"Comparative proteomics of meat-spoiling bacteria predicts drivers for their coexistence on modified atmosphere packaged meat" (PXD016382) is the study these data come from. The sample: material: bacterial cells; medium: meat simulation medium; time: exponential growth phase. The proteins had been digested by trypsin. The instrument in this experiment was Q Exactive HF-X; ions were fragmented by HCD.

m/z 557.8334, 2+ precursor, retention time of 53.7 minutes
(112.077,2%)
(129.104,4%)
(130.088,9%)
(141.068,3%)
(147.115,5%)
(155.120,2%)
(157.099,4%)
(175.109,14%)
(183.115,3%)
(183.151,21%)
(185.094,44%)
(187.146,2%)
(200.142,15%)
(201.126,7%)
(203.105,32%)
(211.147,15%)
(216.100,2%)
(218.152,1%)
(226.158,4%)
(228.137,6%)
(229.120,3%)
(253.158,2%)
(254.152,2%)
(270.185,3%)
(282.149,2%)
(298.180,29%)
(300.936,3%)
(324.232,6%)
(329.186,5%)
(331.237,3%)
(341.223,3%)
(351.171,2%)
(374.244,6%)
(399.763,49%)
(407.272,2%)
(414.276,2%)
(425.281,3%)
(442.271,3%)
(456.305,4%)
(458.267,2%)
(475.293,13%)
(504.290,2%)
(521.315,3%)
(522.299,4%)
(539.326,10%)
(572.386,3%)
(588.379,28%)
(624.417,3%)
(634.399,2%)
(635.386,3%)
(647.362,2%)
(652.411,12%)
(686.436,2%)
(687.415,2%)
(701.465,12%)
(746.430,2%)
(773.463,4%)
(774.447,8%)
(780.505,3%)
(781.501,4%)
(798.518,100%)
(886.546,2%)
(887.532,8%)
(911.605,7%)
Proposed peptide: NLLSN[Deamidated]AGILAK (probable, 90%)
Elemental formula: C49H87N13O16; Monoisotopic mass: 1113.6394 Da; Protein's organism: Leuconostoc gasicomitatum; Order not fixed by the main ion series: N1-L2, A6-I8
Annotated peaks: 147.12 y1, 218.15 y2, 331.24 y3, 572.39 y6, 687.42 y7, 774.45 y8, 887.53 y9, 228.14 b2, 341.22 b3, 129.10 y1-H2O, 130.09 y1-NH3, 201.13 y2-NH3, 200.14 a2